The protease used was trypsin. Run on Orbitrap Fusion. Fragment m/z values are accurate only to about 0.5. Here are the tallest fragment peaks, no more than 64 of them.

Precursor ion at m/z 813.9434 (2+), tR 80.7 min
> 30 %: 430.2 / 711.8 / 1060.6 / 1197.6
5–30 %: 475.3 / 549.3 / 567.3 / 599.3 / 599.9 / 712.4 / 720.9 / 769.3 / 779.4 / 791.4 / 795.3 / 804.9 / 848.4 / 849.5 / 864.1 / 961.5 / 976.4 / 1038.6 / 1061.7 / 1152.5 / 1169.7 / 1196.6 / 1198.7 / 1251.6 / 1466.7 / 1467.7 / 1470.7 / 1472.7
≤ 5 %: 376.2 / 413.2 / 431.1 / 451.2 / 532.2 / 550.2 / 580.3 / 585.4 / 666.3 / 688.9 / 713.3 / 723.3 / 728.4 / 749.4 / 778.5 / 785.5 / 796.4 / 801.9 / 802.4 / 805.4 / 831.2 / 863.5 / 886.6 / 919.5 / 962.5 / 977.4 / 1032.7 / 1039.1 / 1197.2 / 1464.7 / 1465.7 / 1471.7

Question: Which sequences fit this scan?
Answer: [+304.2071]-AVC[+57.0215]GGVLVHPQW (99%)

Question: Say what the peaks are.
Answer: 376.2 b1+, 413.2 y3-NH3+, 430.2 y3+, 431.1 y3+ 13C, 475.3 b2+, 549.3 y4-H2O+, 567.3 y4+, 599.3 b9++, 666.3 y5+, 711.8 b11++, 749.4 b5+, 779.4 y6+, 804.9 prec-H2O++, 848.4 b6+, 849.5 b6+ 13C, 961.5 b7+, 962.5 b7+ 13C, 1060.6 b8+, 1061.7 b8+ 13C, 1152.5 y10+, 1169.7 a9+, 1197.6 b9+, 1198.7 b9+ 13C, 1251.6 y11+

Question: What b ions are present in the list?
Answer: b1, b2, b5, b6, b7, b8, b9 and b11.

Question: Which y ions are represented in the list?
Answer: y3, y4, y5, y6, y10 and y11.